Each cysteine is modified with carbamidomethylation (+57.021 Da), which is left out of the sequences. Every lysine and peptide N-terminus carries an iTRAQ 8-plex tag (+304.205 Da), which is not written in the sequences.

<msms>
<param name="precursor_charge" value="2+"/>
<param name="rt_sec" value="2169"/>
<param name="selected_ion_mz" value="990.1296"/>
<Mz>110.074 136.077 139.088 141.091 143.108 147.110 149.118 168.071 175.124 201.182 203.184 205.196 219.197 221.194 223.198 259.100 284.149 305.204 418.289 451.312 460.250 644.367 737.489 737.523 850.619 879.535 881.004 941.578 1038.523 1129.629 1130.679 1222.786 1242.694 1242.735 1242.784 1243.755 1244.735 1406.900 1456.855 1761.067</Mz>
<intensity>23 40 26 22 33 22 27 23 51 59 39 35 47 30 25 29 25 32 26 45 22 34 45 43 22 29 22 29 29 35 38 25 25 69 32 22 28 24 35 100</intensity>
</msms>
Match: KLSTIALALGVER (high)
Modified residues: only the fixed ones | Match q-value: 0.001 | Precursor neutral mass: 1978.245 Da | Residues the ladder does not order: S3-T4, I5-A6, G10-R13
Fragment matches: 460.25 = y4, 644.37 = y6, 737.52 = b1, 941.58 = y9, 1129.63 = y11, 1222.79 = b6, 1242.74 = y12, 1406.90 = b8

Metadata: The sample analysed here came from Felis catus. Experimental condition: time: 7 days post-infection. Cleaved with trypsin. The experiment used TripleTOF 5600 as its mass spectrometer.